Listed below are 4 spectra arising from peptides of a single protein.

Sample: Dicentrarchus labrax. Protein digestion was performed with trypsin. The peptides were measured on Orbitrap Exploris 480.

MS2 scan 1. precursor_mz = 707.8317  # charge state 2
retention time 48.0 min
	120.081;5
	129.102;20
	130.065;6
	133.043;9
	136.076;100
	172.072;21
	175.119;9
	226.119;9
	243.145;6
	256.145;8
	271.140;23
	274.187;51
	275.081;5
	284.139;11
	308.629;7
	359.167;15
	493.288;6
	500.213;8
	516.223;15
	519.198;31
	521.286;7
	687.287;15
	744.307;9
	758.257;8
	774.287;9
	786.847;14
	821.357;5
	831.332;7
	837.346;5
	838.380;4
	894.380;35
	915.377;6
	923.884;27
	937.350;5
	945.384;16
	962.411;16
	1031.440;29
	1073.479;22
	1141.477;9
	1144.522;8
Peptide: GNVLHGEMMGDVR
Match confidence: high, 99%
Ions assigned: 172.072 [b2], 175.119 [y1], 243.145 [a3], 271.140 [b3], 274.187 [y2], 493.288 [a5], 516.223 [y9^2+], 521.286 [b5], 821.357 [b8-NH3], 838.380 [b8], 894.380 [y8], 1031.440 [y9], 1141.477 [b11], 1144.522 [y10]

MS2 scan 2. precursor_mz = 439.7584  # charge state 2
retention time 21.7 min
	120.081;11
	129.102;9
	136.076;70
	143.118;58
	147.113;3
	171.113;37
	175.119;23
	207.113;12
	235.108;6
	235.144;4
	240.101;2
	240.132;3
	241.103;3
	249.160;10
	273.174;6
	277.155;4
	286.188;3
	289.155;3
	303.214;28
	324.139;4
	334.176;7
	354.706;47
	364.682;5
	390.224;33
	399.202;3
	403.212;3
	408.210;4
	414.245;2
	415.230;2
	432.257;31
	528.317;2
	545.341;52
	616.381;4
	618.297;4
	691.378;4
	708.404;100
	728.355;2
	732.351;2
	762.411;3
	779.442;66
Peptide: VAYLEKR
Match confidence: high, 99%
Ions assigned: 136.076 [immonium Y], 143.118 [a2], 171.113 [b2], 175.119 [y1], 207.113 [int(AY-CO)], 235.108 [int(AY)], 249.160 [int(YL-CO)], 273.174 [y4^2+], 277.155 [int(YL)], 286.188 [y2-NH3], 303.214 [y2], 334.176 [b3], 354.706 [y5^2+], 390.224 [y6^2+], 414.245 [y3-H2O], 415.230 [y3-NH3], 432.257 [y3], 528.317 [y4-NH3], 545.341 [y4], 691.378 [y5-NH3], 708.404 [y5], 762.411 [y6-NH3], 779.442 [y6]

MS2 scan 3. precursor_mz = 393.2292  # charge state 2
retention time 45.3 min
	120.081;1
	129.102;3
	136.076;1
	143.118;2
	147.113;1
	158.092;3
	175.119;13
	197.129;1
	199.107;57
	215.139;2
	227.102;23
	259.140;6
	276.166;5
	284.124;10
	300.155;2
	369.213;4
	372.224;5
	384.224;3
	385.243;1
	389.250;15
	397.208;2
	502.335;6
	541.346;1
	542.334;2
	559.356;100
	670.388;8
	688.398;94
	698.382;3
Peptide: PEGILTR
Match confidence: high, 99%
Ions assigned: 158.092 [y1-NH3], 175.119 [y1], 197.129 [int(LT-H2O)], 199.107 [a2], 215.139 [int(LT)], 227.102 [b2], 259.140 [y2-NH3], 276.166 [y2], 284.124 [b3], 300.155 [int(EGI)], 369.213 [a4], 372.224 [y3-NH3], 384.224 [precursor-H2O^2+], 385.243 [int(GILT)], 389.250 [y3], 397.208 [b4], 502.335 [y4], 541.346 [y5-H2O], 542.334 [y5-NH3], 559.356 [y5], 670.388 [y6-H2O], 688.398 [y6]

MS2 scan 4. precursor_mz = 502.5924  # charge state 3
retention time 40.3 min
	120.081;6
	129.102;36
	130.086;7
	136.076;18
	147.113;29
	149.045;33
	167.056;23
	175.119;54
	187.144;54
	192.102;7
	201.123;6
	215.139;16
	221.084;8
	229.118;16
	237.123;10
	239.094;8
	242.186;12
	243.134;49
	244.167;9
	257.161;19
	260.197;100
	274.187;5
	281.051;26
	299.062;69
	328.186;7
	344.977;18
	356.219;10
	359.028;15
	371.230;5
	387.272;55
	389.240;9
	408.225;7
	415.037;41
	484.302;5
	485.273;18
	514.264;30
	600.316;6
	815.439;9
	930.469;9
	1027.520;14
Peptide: TLYTPN(deam)SKVYYR
Match confidence: high, 99%
Ions assigned: 136.076 [immonium Y], 175.119 [y1], 187.144 [a2], 215.139 [b2], 408.225 [y6^2+], 514.264 [y8^2+], 600.316 [y4], 815.439 [y6], 930.469 [y7], 1027.520 [y8]

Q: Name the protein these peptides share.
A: Complement component c3-1 (C3, F8R8R0).